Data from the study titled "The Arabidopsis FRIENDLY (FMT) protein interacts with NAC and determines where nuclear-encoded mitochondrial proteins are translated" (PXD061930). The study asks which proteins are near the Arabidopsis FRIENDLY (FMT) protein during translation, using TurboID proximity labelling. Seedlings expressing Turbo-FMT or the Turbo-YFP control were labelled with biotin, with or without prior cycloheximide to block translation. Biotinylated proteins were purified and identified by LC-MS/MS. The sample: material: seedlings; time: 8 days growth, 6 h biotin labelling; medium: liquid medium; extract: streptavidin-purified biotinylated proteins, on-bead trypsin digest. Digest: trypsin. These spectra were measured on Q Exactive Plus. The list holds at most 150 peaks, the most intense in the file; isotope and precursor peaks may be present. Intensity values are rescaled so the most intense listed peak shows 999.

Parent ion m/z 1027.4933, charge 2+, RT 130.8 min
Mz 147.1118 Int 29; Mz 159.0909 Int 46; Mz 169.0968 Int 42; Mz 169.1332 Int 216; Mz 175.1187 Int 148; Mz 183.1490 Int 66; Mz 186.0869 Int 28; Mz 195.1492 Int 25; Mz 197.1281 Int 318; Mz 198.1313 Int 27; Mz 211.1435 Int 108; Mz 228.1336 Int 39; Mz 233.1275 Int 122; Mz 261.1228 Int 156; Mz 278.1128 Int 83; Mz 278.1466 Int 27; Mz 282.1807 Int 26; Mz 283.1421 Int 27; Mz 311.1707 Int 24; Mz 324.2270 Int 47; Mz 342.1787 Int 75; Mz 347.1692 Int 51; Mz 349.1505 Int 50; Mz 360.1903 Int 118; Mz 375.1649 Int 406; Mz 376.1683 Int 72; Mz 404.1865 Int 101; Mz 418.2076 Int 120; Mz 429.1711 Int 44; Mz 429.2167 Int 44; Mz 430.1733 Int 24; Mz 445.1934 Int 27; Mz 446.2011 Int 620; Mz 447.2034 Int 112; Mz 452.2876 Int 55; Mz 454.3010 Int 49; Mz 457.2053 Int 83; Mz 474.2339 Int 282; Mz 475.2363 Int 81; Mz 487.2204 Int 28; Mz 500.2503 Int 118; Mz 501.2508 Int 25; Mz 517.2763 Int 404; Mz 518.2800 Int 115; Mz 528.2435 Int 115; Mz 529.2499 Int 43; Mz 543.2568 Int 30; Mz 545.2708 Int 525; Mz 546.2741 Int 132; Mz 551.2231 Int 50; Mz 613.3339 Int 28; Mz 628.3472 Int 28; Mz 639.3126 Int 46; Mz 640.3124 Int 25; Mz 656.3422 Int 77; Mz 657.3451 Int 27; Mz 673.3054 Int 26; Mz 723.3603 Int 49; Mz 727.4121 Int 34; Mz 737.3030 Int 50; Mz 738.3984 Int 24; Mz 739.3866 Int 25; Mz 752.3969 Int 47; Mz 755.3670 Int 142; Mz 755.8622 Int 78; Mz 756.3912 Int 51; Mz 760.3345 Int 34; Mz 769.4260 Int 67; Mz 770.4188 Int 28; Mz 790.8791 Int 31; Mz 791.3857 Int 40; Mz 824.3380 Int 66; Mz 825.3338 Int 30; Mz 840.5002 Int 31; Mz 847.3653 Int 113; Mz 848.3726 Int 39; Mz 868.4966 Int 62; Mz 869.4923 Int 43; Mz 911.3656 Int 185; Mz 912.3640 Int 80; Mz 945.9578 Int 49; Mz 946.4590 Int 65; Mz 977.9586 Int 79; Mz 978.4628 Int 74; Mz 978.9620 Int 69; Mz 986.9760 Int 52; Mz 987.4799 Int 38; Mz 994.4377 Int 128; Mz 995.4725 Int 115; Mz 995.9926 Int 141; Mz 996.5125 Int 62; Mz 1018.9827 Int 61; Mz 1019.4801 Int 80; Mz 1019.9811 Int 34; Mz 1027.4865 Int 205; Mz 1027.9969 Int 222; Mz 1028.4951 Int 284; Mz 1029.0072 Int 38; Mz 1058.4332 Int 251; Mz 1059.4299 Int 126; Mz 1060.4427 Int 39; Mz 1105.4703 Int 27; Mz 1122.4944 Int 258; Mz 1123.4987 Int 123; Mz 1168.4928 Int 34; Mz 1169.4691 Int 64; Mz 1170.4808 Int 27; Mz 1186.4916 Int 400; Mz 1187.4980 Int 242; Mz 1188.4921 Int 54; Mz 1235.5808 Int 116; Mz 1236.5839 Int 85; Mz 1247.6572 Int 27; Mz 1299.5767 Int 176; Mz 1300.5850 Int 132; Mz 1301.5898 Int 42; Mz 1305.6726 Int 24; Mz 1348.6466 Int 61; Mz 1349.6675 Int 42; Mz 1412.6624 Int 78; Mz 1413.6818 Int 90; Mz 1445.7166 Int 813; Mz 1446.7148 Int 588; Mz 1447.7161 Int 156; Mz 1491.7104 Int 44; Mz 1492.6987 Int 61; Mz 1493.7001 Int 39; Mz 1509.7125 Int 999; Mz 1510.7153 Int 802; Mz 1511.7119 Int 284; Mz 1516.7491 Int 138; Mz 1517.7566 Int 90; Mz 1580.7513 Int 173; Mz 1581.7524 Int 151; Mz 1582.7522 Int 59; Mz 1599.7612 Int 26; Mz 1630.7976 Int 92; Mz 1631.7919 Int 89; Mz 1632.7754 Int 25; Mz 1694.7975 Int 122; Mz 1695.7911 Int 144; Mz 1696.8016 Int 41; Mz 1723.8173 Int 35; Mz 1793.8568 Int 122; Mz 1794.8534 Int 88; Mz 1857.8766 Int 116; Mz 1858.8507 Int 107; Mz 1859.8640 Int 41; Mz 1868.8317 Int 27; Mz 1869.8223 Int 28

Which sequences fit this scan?
- VPYNAPLIQFSSWM(+15.99)GGDR (99%)

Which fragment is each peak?
175.1187 = y(1) +R | 347.1692 = y(3) +GD | 404.1865 = y(4) +G | 551.2231 = y(5) +M(+15.99) | 737.3030 = y(6) +W | 824.3380 = y(7) +S | 911.3656 = y(8) +S | 1058.4332 = y(9) +F | 1186.4916 = y(10) +Q | 1299.5767 = y(11) +I | 1412.6624 = y(12) +L | 1509.7125 = y(13) +P | 755.3670 = y(13)++ | 1580.7513 = y(14) +A | 790.8791 = y(14)++ | 1694.7975 = y(15) +N | 977.9586 = y(17)++ +PY | 197.1281 = b(2) +VP | 360.1903 = b(3) +Y | 474.2339 = b(4) +N | 545.2708 = b(5) +A | 868.4966 = b(8) +PLI | 673.3054 = y(6)-CH4SO | 760.3345 = y(7)-CH4SO | 847.3653 = y(8)-CH4SO | 994.4377 = y(9)-CH4SO | 1122.4944 = y(10)-CH4SO | 1168.4928 = y(10)-H2O | 1169.4691 = y(10)-NH3 | 1235.5808 = y(11)-CH4SO | 1445.7166 = y(13)-CH4SO | 1491.7104 = y(13)-H2O | 1492.6987 = y(13)-NH3 | 723.3603 = y(13)-CH4SO++ | 1516.7491 = y(14)-CH4SO | 1630.7976 = y(15)-CH4SO | 1793.8568 = y(16)-CH4SO | 945.9578 = y(17)-CH4SO++ | 342.1787 = b(3)-H2O | 457.2053 = b(4)-NH3 | 528.2435 = b(5)-NH3 | 1632.7754 = b(14)-H2O | 169.1332 = a(2) | 517.2763 = a(5) | 840.5002 = a(8) | 1018.9827 = precursor-NH3++ | 1027.4865 = precursor++ | 169.0968 = int(AP) | 183.1490 = int(PL-CO) | 186.0869 = int(NA) | 211.1435 = int(PL) | 233.1275 = int(PY-CO) | 261.1228 = int(PY) | 278.1128 = int(YN) | 282.1807 = int(APL) | 283.1421 = int(NAP) | 324.2270 = int(PLI) | 349.1505 = int(YNA) | 375.1649 = int(PYN) | 446.2011 = int(PYNA) | 452.2876 = int(PLIQ) | 543.2568 = int(PYNAP) | 656.3422 = int(PYNAPL) | 159.0909 = imm. W | 198.1313 = b(2) M+1 | 376.1683 = int(PYN) M+1 | 447.2034 = int(PYNA) M+1 | 475.2363 = b(4) M+1 | 518.2800 = a(5) M+1 | 529.2499 = b(5)-NH3 M+1 | 546.2741 = b(5) M+1 | 657.3451 = int(PYNAPL) M+1 | 755.8622 = y(13)++ M+1 | 791.3857 = y(14)++ M+1 | 825.3338 = y(7) M+1 | 848.3726 = y(8)-CH4SO M+1 | 869.4923 = b(8) M+1 | 912.3640 = y(8) M+1 | 946.4590 = y(17)-CH4SO++ M+1 | 978.4628 = y(17)++ M+1 | 978.9620 = y(17)++ M+2 | 1019.4801 = precursor-NH3++ M+1 | 1019.9811 = precursor-NH3++ M+2 | 1027.9969 = precursor++ M+1 | 1028.4951 = precursor++ M+2 | 1059.4299 = y(9) M+1 | 1060.4427 = y(9) M+2 | 1123.4987 = y(10)-CH4SO M+1 | 1170.4808 = y(10)-NH3 M+1 | 1187.4980 = y(10) M+1 | 1188.4921 = y(10) M+2 | 1236.5839 = y(11)-CH4SO M+1 | 1300.5850 = y(11) M+1 | 1301.5898 = y(11) M+2 | 1446.7148 = y(13)-CH4SO M+1 | 1447.7161 = y(13)-CH4SO M+2 | 1493.7001 = y(13)-NH3 M+1 | 1510.7153 = y(13) M+1 | 1511.7119 = y(13) M+2 | 1517.7566 = y(14)-CH4SO M+1 | 1581.7524 = y(14) M+1 | 1582.7522 = y(14) M+2 | 1631.7919 = y(15)-CH4SO M+1 | 1695.7911 = y(15) M+1 | 1696.8016 = y(15) M+2 | 1794.8534 = y(16)-CH4SO M+1

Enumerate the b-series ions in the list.
b2, b3, b4, b5 and b8.

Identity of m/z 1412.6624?
It is y(12) at m/z 1412.6624: the last 12 residues (LIQFSSWMGGDR), charge 1+.

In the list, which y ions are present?
y1, y3, y4, y5, y6, y7, y8, y9, y10, y11, y12, y13, y14, y15 and y17.